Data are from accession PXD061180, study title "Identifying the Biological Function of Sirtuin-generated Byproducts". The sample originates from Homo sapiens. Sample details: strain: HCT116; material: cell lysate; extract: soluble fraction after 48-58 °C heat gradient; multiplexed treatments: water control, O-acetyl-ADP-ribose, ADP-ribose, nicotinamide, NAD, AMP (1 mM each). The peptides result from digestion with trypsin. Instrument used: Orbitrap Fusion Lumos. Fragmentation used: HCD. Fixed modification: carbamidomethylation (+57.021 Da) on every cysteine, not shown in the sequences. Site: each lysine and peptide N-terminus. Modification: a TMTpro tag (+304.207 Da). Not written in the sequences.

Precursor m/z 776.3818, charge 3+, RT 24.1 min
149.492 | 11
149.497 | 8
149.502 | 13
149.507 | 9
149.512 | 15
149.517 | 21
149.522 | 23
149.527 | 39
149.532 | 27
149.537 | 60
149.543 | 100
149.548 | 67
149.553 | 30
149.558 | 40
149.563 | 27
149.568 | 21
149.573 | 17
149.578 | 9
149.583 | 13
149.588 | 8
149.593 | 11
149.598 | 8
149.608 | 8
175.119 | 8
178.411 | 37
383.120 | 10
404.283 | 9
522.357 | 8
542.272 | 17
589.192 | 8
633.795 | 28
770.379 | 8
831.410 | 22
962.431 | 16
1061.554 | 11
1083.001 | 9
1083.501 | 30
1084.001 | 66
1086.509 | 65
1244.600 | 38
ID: VASGGGGVGDGVQEPTTGNWR and a sodium ion in place of a proton (+21.982 Da), position not fixed by the fragments - possible
Annotated peaks:
149.492 | 11 "?"
149.497 | 8 "?"
149.502 | 13 "?"
149.507 | 9 "?"
149.512 | 15 "?"
149.517 | 21 "?"
149.522 | 23 "?"
149.527 | 39 "?"
149.532 | 27 "?"
149.537 | 60 "?"
149.543 | 100 "?"
149.548 | 67 "?"
149.553 | 30 "?"
149.558 | 40 "?"
149.563 | 27 "?"
149.568 | 21 "?"
149.573 | 17 "?"
149.578 | 9 "?"
149.583 | 13 "?"
149.588 | 8 "?"
149.593 | 11 "?"
149.598 | 8 "?"
149.608 | 8 "?"
175.119 | 8 "y1"
178.411 | 37 "?"
383.120 | 10 "?"
404.283 | 9 "b1"
522.357 | 8 "?"
542.272 | 17 "?"
589.192 | 8 "?"
633.795 | 28 "?"
770.379 | 8 "parent-18^3"
831.410 | 22 "y7"
962.431 | 16 "y20^2"
1061.554 | 11 "?"
1083.001 | 9 "?"
1083.501 | 30 "?"
1084.001 | 66 "?"
1086.509 | 65 "?"
1244.600 | 38 "y11"